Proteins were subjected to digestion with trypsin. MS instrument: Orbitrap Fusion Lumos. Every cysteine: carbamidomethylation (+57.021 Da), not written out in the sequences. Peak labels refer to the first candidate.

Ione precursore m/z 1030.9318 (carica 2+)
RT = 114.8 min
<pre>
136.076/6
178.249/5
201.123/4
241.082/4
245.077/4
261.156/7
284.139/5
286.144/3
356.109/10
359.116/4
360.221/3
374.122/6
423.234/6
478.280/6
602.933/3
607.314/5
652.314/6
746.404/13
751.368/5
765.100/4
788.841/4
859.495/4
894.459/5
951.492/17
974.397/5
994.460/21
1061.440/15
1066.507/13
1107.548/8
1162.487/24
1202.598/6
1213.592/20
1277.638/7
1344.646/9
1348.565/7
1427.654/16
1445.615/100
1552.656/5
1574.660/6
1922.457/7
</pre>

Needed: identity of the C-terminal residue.
Arginine, R.

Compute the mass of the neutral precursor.
That works out to 2059.849 Da: (m/z − 1.00728) × 2.

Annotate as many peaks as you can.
[(423.234, "y3 +FTR"), (974.397, "y7"), (1061.440, "y8 +S"), (1162.487, "y9 +T"), (1348.565, "y10 +W"), (1445.615, "y11 +P"), (1574.660, "y12 +E"), (374.122, "b3 +EED"), (241.082, "b2-H2O"), (356.109, "b3-H2O"), (245.077, "internal ED"), (284.139, "internal PW")]

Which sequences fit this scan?
EEDLEPWTSCEFDFTR
ID confidence: firm
Another precursor seems to contribute: ETVNHAVAGDIIGLYDTGNYQIGDTLVGGK (3+, m/z 1030.85): y3 261.156, y8 746.404, y9 859.495, b10 994.460, b11 1107.548